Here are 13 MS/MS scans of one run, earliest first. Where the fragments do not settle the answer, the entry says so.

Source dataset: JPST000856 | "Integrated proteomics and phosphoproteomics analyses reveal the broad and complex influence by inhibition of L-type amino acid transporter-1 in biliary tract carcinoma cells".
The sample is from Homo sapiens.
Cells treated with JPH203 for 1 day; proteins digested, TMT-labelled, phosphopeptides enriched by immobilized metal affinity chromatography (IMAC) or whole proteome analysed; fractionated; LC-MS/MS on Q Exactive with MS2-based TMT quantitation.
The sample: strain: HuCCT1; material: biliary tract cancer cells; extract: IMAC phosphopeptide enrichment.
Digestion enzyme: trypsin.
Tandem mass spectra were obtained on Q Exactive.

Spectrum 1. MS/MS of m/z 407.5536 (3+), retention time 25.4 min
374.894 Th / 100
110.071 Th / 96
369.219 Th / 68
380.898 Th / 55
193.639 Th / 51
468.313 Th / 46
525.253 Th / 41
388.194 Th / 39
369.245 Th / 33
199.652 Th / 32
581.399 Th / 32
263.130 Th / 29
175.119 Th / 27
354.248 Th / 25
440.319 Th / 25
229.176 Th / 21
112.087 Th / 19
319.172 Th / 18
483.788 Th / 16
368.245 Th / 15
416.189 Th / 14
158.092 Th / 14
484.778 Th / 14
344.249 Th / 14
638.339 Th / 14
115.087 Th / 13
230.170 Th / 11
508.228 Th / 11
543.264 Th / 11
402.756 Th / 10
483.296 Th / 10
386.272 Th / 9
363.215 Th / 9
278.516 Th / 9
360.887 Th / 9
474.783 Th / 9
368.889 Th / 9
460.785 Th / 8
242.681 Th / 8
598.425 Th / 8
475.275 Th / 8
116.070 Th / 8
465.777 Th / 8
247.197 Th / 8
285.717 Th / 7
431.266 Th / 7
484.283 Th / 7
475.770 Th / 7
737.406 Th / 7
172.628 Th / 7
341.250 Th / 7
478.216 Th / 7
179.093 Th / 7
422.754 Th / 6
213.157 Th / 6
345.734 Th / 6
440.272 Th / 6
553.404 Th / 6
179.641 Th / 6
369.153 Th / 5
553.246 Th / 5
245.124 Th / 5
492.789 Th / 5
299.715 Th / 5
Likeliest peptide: (tmt)-RVLHS(ph)GSR [0.99]
PTMs: a TMT 6/10/11-plex tag on the N-terminus and phosphorylation on S5; Calculated mass: 1219.6390 Da; Matched intensity: 53%; Observed mass: 1219.639 Da; Residues the ladder does not order: V2-L3, G6-S7
Assigned peaks: 110.071 = imm. H, 112.087 = imm. R-NH3, 158.092 = y1-NH3, 175.119 = y1, 193.639 = b1²⁺, 230.170 = tag ion, 245.124 = y2-NH3, 263.130 = y5-H3PO4²⁺, 299.715 = b3²⁺, 319.172 = y3, 368.245 = b4²⁺, 374.894 = precursor-H3PO4³⁺, 386.272 = b1, 388.194 = y4-H3PO4, 402.756 = b5-H3PO4²⁺, 431.266 = b6-H3PO4²⁺, 468.313 = b2-NH3, 474.783 = b7-H3PO4²⁺, 525.253 = y5-H3PO4, 581.399 = b3-NH3, 598.425 = b3, 638.339 = y6-H3PO4, 737.406 = y7-H3PO4

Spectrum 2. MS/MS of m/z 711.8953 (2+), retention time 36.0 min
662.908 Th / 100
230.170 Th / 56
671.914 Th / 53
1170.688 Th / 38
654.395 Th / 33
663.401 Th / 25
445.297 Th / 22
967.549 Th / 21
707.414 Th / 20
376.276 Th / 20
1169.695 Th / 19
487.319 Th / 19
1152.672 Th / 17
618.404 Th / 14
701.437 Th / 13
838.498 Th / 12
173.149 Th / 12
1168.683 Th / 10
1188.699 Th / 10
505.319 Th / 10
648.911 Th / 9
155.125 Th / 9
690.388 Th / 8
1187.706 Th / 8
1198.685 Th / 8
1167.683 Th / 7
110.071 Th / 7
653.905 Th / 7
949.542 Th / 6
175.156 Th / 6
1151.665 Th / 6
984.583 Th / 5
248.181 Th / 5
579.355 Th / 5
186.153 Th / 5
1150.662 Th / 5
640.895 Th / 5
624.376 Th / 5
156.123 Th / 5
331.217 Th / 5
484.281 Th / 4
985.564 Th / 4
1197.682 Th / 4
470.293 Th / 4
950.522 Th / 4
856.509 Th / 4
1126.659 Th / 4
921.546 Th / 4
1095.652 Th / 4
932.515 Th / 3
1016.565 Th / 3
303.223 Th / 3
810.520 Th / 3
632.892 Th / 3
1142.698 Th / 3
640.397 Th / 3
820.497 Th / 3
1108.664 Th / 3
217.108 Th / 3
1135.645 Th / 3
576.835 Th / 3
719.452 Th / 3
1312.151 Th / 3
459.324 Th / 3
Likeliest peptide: (tmt)-TRHT(ph)LEK(tmt) [0.99]
PTMs: a TMT 6/10/11-plex tag on the N-terminus, phosphorylation on T4 and a TMT 6/10/11-plex tag on K7; Calculated mass: 1421.7798 Da; Matched intensity: 41%; Observed mass: 1421.776 Da; Residues the ladder does not order: none
Assigned peaks: 110.071 = imm. H, 230.170 = tag ion, 303.223 = a1, 331.217 = b1, 376.276 = y1, 459.324 = a2, 470.293 = b2-NH3, 487.319 = b2, 505.319 = y2, 618.404 = y3, 624.376 = b3, 662.908 = precursor-H3PO4²⁺, 701.437 = y4-H3PO4, 707.414 = b4-H3PO4, 820.497 = b5-H3PO4, 838.498 = y5-H3PO4, 949.542 = b6-H3PO4

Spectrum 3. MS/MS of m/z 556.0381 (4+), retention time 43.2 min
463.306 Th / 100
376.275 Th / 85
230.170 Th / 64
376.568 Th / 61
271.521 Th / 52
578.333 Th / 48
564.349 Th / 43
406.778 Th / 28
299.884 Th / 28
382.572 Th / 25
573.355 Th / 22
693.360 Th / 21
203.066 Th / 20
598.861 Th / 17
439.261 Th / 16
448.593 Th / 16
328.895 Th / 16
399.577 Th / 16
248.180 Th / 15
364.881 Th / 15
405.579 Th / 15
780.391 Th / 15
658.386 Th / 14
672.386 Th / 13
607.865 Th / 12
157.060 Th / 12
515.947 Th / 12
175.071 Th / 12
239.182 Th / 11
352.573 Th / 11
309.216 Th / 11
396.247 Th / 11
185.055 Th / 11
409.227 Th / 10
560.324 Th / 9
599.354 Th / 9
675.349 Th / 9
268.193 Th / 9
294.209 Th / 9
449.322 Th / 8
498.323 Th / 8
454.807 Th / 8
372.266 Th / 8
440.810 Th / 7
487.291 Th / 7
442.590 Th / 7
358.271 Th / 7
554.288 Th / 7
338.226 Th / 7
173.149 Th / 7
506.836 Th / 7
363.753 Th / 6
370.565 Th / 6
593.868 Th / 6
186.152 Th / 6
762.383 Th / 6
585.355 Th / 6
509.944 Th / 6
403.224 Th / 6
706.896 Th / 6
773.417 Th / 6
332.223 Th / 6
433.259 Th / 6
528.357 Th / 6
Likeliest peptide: (tmt)-RK(tmt)S(ph)LSDSESDDSK(tmt) [0.75]; or (tmt)-RK(tmt)SLS(ph)DSESDDSK(tmt) [0.20]
Observed mass: 2220.123 Da
Assigned peaks, taking the likeliest candidate: 230.170 = tag ion, 363.753 = b2-NH3²⁺, 372.266 = b2²⁺, 376.275 = y1, 406.778 = b3-H3PO4²⁺, 409.227 = b6³⁺, 463.306 = y2, 506.836 = b5-H3PO4²⁺, 560.324 = y3-H2O, 564.349 = b6-H3PO4²⁺, 578.333 = y3, 607.865 = b7-H3PO4²⁺, 672.386 = b8-H3PO4²⁺, 675.349 = y4-H2O, 693.360 = y4, 762.383 = y5-H2O, 773.417 = b10-H3PO4²⁺, 780.391 = y5

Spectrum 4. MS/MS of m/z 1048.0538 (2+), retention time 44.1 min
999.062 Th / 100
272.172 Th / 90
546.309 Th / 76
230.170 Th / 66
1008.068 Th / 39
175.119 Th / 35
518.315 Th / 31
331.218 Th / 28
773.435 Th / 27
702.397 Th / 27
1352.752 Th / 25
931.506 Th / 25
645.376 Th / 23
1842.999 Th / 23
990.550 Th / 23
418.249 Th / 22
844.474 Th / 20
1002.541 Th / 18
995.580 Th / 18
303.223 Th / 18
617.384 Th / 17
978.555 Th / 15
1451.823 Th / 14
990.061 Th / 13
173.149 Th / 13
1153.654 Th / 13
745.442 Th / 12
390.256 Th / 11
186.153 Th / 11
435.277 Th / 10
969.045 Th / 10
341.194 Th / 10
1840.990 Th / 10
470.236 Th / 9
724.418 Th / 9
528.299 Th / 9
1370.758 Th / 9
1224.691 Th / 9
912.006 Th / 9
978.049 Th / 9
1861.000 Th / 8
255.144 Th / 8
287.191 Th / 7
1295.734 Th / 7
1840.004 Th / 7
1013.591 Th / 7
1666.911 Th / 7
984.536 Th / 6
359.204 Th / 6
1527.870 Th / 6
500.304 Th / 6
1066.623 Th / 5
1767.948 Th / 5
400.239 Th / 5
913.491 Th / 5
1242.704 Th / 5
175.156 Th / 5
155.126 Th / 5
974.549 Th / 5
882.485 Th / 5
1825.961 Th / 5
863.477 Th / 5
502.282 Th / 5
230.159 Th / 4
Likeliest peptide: (tmt)-TSQVGAASAPAK(tmt)ES(ph)PR [0.99]
PTMs: a TMT 6/10/11-plex tag on the N-terminus, a TMT 6/10/11-plex tag on K12 and phosphorylation on S14; Calculated mass: 2094.0876 Da; Matched intensity: 74%; Observed mass: 2094.093 Da; Residues the ladder does not order: P10-S14
Assigned peaks: 175.119 = y1, 230.170 = tag ion, 255.144 = y2-NH3, 272.172 = y2, 303.223 = a1, 331.218 = b1, 341.194 = y3-H3PO4, 390.256 = a2, 400.239 = b2-H2O, 418.249 = b2, 470.236 = y4-H3PO4, 518.315 = a3, 528.299 = b3-H2O, 546.309 = b3, 617.384 = a4, 645.376 = b4, 702.397 = b5, 745.442 = a6, 773.435 = b6, 844.474 = b7, 863.477 = b14-H3PO4²⁺, 912.006 = b15-H3PO4²⁺, 913.491 = b8-H2O, 931.506 = b8, 974.549 = a9, 984.536 = b9-H2O, 995.580 = y7-H3PO4, 999.062 = precursor-H3PO4²⁺, 1002.541 = b9, 1066.623 = y8-H3PO4, 1153.654 = y9-H3PO4, 1224.691 = y10-H3PO4, 1295.734 = y11-H3PO4, 1352.752 = y12-H3PO4, 1451.823 = y13-H3PO4, 1666.911 = y15-H3PO4

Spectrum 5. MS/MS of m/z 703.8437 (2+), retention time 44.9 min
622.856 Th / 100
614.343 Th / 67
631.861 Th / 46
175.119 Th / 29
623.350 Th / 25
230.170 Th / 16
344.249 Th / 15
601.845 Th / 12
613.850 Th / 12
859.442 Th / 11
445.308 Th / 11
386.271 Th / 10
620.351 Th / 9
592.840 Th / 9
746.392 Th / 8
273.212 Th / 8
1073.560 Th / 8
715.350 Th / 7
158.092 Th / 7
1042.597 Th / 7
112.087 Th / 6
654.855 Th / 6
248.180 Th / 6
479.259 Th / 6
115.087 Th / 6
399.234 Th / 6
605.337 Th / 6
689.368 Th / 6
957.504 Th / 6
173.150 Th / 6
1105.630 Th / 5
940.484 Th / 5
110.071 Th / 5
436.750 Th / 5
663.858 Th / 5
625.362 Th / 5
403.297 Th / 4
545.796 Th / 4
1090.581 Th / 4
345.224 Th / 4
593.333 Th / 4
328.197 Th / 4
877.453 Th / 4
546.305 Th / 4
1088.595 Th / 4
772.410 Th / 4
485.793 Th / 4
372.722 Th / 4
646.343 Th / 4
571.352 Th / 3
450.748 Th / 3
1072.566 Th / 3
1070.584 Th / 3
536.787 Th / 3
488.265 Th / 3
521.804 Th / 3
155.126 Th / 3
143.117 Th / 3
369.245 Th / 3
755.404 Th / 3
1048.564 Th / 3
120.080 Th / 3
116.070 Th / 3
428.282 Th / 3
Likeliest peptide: (tmt)-RSM(ox)S(ph)FQGIR [0.70]; or (tmt)-RS(ph)M(ox)SFQGIR [0.20]
Observed mass: 1405.673 Da
Assigned peaks, taking the likeliest candidate: 112.087 = imm. R-NH3, 120.080 = imm. F, 158.092 = y1-NH3, 175.119 = y1, 230.170 = tag ion, 328.197 = y3-NH3, 345.224 = y3, 386.271 = b1, 445.308 = a2, 620.351 = y5, 654.855 = precursor-H3PO4²⁺, 689.368 = b4-H3PO4

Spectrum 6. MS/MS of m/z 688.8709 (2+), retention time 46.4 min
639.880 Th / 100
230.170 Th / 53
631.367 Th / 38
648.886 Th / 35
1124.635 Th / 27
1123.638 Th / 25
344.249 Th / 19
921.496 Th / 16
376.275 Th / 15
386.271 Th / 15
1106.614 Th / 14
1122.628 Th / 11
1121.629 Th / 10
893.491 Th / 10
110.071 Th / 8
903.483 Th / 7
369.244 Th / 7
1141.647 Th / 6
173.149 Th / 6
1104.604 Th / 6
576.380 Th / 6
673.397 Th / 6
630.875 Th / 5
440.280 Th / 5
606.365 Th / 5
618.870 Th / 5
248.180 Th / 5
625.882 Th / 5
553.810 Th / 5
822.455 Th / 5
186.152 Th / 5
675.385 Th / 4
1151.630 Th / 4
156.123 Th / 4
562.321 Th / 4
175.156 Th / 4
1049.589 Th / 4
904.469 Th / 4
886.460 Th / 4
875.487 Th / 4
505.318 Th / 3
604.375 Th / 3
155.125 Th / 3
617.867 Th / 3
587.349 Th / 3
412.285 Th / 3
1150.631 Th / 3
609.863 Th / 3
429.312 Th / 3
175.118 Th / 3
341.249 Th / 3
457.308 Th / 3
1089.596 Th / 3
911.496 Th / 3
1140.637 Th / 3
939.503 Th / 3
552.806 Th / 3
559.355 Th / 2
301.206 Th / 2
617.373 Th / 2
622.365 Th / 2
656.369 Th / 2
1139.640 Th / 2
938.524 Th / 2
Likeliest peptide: (tmt)-RAFS(ph)TEK(tmt) [0.98]
PTMs: a TMT 6/10/11-plex tag on the N-terminus, phosphorylation on S4 and a TMT 6/10/11-plex tag on K7; Calculated mass: 1375.7267 Da; Matched intensity: 42%; Observed mass: 1375.727 Da; Residues the ladder does not order: none
Assigned peaks: 230.170 = tag ion, 376.275 = y1, 386.271 = b1, 429.312 = a2, 440.280 = b2-NH3, 457.308 = b2, 505.318 = y2, 576.380 = a3, 587.349 = b3-NH3, 604.375 = b3, 606.365 = y3, 639.880 = precursor-H3PO4²⁺, 673.397 = b4-H3PO4, 675.385 = y4-H3PO4, 822.455 = y5-H3PO4, 893.491 = y6-H3PO4, 903.483 = b6-H3PO4

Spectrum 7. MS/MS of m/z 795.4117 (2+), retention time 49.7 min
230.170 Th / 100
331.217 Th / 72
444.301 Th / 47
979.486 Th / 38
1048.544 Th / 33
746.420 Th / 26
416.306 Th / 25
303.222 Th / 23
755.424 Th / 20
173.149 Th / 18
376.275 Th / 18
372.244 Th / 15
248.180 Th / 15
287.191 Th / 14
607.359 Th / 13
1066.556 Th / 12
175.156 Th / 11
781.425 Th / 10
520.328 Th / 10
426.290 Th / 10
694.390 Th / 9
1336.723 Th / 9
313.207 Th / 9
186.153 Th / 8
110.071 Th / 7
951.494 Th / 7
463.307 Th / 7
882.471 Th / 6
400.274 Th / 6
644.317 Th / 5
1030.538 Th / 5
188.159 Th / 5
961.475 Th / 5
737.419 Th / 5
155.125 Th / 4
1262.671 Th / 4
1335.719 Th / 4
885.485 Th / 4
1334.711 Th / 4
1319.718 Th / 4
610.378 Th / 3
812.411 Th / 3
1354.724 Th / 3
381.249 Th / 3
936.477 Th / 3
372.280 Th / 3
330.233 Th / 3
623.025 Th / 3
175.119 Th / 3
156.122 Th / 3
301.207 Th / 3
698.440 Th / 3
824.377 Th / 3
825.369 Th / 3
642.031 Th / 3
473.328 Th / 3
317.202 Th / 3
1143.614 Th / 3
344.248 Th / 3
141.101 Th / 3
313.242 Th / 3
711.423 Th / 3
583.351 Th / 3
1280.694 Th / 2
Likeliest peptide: (tmt)-TLPS(ph)TSSSGSK(tmt) [0.98]
PTMs: a TMT 6/10/11-plex tag on the N-terminus, phosphorylation on S4 and a TMT 6/10/11-plex tag on K11; Calculated mass: 1588.8115 Da; Matched intensity: 60%; Observed mass: 1588.809 Da; Residues the ladder does not order: P3-S4
Assigned peaks: 230.170 = tag ion, 303.222 = a1, 331.217 = b1, 376.275 = y1, 416.306 = a2, 426.290 = b2-H2O, 444.301 = b2, 463.307 = y2, 520.328 = y3, 607.359 = y4, 610.378 = b4-H3PO4, 694.390 = y5, 711.423 = b5-H3PO4, 746.420 = precursor-H3PO4²⁺, 781.425 = y6, 882.471 = y7, 885.485 = b7-H3PO4, 951.494 = y8-H3PO4, 1048.544 = y9-H3PO4

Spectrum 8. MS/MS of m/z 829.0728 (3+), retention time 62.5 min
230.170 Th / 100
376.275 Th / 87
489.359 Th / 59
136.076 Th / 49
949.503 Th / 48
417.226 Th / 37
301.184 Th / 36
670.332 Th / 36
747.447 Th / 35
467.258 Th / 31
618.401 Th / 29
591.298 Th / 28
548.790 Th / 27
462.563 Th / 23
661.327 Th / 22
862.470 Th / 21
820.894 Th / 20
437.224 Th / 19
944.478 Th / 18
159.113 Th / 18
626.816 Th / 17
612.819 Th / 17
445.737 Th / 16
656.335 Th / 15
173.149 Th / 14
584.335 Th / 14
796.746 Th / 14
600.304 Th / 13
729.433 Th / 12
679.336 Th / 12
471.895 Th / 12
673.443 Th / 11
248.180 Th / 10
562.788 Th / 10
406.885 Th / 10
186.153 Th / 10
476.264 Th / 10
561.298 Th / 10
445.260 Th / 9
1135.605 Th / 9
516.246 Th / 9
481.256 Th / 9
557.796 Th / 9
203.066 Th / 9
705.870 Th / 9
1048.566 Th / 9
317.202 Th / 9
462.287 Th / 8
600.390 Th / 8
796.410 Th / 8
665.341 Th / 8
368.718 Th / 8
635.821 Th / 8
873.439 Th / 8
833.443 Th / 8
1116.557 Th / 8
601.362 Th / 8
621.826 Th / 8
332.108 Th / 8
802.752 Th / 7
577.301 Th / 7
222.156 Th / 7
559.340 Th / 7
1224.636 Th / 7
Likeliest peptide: (tmt)-SQRYS(ph)GAYGASVSDEELK(tmt) [0.99]
PTMs: a TMT 6/10/11-plex tag on the N-terminus, phosphorylation on S5 and a TMT 6/10/11-plex tag on K18; Calculated mass: 2484.1939 Da; Matched intensity: 65%; Observed mass: 2484.197 Da; Residues the ladder does not order: Y4-A10
Assigned peaks: 136.076 = imm. Y, 203.066 = internal SD, 230.170 = tag ion, 301.184 = b3²⁺, 317.202 = b1, 332.108 = internal SDE, 376.275 = y1, 417.226 = b5-H3PO4²⁺, 445.260 = b2, 445.737 = b6-H3PO4²⁺, 481.256 = b7-H3PO4²⁺, 489.359 = y2, 562.788 = b8-H3PO4²⁺, 584.335 = b3-NH3, 591.298 = b9-H3PO4²⁺, 600.390 = y3-H2O, 601.362 = b3, 618.401 = y3, 626.816 = b10-H3PO4²⁺, 670.332 = b11-H3PO4²⁺, 729.433 = y4-H2O, 747.447 = y4, 796.410 = precursor-H3PO4³⁺, 796.746 = precursor-H3PO4³⁺ M+1, 820.894 = b14-H3PO4²⁺, 833.443 = b5-H3PO4, 862.470 = y5, 949.503 = y6, 1048.566 = y7, 1135.605 = y8

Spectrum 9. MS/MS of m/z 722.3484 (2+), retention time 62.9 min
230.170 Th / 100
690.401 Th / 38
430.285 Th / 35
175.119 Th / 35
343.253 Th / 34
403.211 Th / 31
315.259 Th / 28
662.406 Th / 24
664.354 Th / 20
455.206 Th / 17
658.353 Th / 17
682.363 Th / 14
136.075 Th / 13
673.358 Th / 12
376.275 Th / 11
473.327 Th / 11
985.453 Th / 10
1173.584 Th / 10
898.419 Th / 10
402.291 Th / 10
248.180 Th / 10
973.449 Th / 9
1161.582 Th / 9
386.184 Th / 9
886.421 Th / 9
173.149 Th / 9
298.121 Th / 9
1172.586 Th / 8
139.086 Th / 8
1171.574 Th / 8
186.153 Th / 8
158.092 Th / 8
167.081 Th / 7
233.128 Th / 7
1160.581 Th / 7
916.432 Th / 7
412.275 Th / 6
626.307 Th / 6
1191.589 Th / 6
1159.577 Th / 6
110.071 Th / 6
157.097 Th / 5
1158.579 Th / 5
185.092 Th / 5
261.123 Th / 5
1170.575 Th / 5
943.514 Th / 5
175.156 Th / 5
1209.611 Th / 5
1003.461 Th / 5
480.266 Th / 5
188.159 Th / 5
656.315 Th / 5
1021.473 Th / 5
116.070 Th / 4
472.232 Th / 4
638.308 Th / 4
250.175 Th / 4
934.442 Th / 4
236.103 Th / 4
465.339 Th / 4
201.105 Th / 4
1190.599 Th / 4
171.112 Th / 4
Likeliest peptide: (tmt)-LSPYPSS(ph)PMR [0.95]
PTMs: a TMT 6/10/11-plex tag on the N-terminus and phosphorylation on S7; Calculated mass: 1442.6832 Da; Matched intensity: 55%; Observed mass: 1442.682 Da; Residues the ladder does not order: P3-Y4, P5-S7, P8-M9
Assigned peaks: 136.075 = imm. Y, 158.092 = y1-NH3, 175.119 = y1, 230.170 = tag ion, 315.259 = a1, 343.253 = b1, 386.184 = y3-NH3, 402.291 = a2, 403.211 = y3, 412.275 = b2-H2O, 430.285 = b2, 472.232 = y4-H3PO4, 656.315 = y6-H3PO4, 662.406 = a4, 673.358 = precursor-H3PO4²⁺, 690.401 = b4, 916.432 = y8-H3PO4, 943.514 = b7-H3PO4, 1003.461 = y9-H3PO4

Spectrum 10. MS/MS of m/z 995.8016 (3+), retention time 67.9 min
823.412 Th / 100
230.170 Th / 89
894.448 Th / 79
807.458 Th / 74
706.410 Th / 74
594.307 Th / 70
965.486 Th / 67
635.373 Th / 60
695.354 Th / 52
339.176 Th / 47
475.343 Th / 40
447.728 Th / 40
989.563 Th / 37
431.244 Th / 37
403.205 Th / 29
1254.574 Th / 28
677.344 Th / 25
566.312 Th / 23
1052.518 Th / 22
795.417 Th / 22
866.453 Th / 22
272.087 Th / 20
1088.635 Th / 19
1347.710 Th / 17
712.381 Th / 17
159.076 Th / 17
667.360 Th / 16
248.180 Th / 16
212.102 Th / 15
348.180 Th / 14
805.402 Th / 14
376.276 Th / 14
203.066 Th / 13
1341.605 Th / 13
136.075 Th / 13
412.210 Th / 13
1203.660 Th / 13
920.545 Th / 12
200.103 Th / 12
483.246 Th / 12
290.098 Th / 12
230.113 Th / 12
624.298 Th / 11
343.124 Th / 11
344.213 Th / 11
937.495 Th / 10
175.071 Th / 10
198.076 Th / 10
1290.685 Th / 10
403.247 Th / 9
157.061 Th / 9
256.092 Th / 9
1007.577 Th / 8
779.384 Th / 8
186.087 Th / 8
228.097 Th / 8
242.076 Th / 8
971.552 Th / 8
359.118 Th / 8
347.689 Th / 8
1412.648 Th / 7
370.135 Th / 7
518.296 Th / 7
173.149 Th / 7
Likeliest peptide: (tmt)-GGSYTQAASSDSAQGSDVS(ph)LTAC(cam)K(tmt)V [0.98]
PTMs: a TMT 6/10/11-plex tag on the N-terminus, phosphorylation on S19, carbamidomethylation on C23 and a TMT 6/10/11-plex tag on K24; Calculated mass: 2984.3840 Da; Matched intensity: 80%; Observed mass: 2984.383 Da; Residues the ladder does not order: G1-G2, S10-D11, Q14-S19, K24-V25
Assigned peaks: 136.075 = imm. Y, 157.061 = internal SS-H2O, 159.076 = internal AS, 175.071 = internal SS, 186.087 = internal QG, 200.103 = internal QA, 203.066 = internal SD, 212.102 = internal TQ-H2O, 230.113 = internal TQ, 230.170 = tag ion, 272.087 = internal SSD-H2O, 290.098 = internal SSD, 344.213 = b2, 403.247 = a3, 431.244 = b3, 475.343 = y2, 518.296 = internal C(cam)K(tmt), 566.312 = a4, 594.307 = b4, 635.373 = y3, 667.360 = a5, 677.344 = b5-H2O, 695.354 = b5, 706.410 = y4, 795.417 = a6, 805.402 = b6-H2O, 807.458 = y5, 823.412 = b6, 866.453 = a7, 894.448 = b7, 920.545 = y6, 937.495 = a8, 965.486 = b8, 989.563 = y7-H3PO4, 1052.518 = b9, 1088.635 = y8-H3PO4, 1203.660 = y9-H3PO4, 1254.574 = b11, 1290.685 = y10-H3PO4, 1341.605 = b12, 1347.710 = y11-H3PO4, 1412.648 = b13

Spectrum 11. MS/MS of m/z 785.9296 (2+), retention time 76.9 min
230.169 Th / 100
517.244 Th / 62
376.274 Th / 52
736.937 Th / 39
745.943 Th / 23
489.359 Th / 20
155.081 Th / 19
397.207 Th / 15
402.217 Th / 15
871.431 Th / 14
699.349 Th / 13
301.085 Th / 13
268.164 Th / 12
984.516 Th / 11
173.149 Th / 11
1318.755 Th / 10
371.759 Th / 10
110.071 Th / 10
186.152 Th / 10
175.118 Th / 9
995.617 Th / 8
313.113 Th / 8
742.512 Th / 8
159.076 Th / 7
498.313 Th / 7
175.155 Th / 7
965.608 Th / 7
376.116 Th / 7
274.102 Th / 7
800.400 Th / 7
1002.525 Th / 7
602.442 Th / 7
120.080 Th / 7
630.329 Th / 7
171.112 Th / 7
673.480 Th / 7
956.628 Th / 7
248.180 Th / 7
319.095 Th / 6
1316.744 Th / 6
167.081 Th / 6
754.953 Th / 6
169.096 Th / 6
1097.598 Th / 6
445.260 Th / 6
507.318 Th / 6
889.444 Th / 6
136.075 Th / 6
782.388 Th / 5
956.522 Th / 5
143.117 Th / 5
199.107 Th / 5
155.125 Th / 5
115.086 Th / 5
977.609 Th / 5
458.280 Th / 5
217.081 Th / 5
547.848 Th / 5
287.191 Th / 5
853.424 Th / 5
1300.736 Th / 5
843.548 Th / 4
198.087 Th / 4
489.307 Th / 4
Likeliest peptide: (tmt)-GDDLS(ph)TAILK(tmt) [0.70]; or (tmt)-GDDLST(ph)AILK(tmt) [0.25]
Observed mass: 1569.845 Da
Assigned peaks, taking the likeliest candidate: 230.169 = tag ion, 287.191 = b1, 376.274 = y1, 402.217 = b2, 489.359 = y2, 517.244 = b3, 602.442 = y3, 630.329 = b4, 673.480 = y4, 699.349 = b5-H3PO4, 736.937 = precursor-H3PO4²⁺, 800.400 = b6-H3PO4, 843.548 = y6-H3PO4, 871.431 = b7-H3PO4, 956.628 = y7-H3PO4, 984.516 = b8-H3PO4, 1097.598 = b9-H3PO4

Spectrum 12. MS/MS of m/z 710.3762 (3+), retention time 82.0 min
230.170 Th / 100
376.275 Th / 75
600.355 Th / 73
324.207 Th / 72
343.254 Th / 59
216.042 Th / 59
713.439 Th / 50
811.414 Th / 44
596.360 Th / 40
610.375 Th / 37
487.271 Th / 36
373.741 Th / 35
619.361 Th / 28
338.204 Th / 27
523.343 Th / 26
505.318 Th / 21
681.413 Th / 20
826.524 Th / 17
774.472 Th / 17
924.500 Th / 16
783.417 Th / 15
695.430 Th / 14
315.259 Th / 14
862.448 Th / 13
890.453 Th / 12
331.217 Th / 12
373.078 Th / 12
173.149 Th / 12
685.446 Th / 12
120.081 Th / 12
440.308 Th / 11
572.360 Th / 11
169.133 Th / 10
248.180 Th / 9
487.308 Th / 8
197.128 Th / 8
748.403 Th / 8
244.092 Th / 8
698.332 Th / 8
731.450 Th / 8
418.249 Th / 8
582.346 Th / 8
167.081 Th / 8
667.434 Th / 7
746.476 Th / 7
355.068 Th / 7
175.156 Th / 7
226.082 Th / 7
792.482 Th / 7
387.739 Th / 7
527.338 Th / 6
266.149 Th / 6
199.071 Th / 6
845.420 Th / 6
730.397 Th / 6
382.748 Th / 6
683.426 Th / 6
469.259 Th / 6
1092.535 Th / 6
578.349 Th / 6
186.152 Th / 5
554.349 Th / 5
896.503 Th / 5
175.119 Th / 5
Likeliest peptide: (tmt)-TSS(ph)LLILTENENEK(tmt) [0.95]
PTMs: a TMT 6/10/11-plex tag on the N-terminus, phosphorylation on S3 and a TMT 6/10/11-plex tag on K14; Calculated mass: 2128.1070 Da; Matched intensity: 45%; Observed mass: 2128.107 Da; Residues the ladder does not order: S3-L4, T8-E9
Assigned peaks: 230.170 = tag ion, 331.217 = b1, 376.275 = y1, 418.249 = b2, 487.271 = b3-H3PO4, 487.308 = y2-H2O, 505.318 = y2, 600.355 = b4-H3PO4, 619.361 = y3, 698.332 = b4, 713.439 = b5-H3PO4, 730.397 = y4-H2O, 748.403 = y4, 783.417 = a5, 811.414 = b5, 826.524 = b6-H3PO4, 845.420 = y5-NH3, 862.448 = y5, 896.503 = a6, 924.500 = b6, 1092.535 = y7

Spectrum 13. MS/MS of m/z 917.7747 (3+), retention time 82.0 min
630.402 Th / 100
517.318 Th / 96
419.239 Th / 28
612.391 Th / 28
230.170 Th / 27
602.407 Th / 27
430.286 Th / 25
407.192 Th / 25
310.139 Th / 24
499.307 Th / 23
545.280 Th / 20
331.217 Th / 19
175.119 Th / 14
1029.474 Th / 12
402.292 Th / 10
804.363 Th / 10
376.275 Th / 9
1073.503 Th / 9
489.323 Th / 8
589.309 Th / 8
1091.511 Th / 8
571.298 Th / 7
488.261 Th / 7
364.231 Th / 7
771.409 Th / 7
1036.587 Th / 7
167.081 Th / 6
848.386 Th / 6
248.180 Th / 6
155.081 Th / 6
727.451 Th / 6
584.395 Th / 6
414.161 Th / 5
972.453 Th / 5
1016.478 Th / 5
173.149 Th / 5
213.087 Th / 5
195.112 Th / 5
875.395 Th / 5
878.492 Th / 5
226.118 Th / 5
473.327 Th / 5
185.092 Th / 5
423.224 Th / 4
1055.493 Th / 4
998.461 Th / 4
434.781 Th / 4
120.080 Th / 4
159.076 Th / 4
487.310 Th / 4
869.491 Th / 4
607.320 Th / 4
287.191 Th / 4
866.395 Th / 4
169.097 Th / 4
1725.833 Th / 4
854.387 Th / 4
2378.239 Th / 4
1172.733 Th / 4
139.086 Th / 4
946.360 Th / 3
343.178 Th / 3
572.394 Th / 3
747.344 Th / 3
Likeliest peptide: (tmt)-TVSLPPPDLGTGTDGPAGSDTS(ph)PFR [0.95]
PTMs: a TMT 6/10/11-plex tag on the N-terminus and phosphorylation on S22; Calculated mass: 2750.3003 Da; Matched intensity: 74%; Observed mass: 2750.302 Da; Residues the ladder does not order: P6-D8, L9-A17, G18-S22, P23-F24
Assigned peaks: 120.080 = imm. F, 155.081 = internal GP, 159.076 = internal GT, 169.097 = internal PA, 175.119 = y1, 185.092 = internal PD-CO, 195.112 = internal PP, 213.087 = internal PD, 226.118 = internal GPA, 230.170 = tag ion, 310.139 = internal PPD, 331.217 = b1, 402.292 = a2, 407.192 = internal PPPD, 419.239 = y3, 423.224 = internal PPDL, 430.286 = b2, 488.261 = y4-H3PO4, 489.323 = a3, 499.307 = b3-H2O, 517.318 = b3, 589.309 = y5-H3PO4, 602.407 = a4, 612.391 = b4-H2O, 630.402 = b4, 727.451 = b5, 848.386 = y8-H3PO4, 946.360 = y8, 1016.478 = y10-H3PO4, 1036.587 = b8, 1073.503 = y11-H3PO4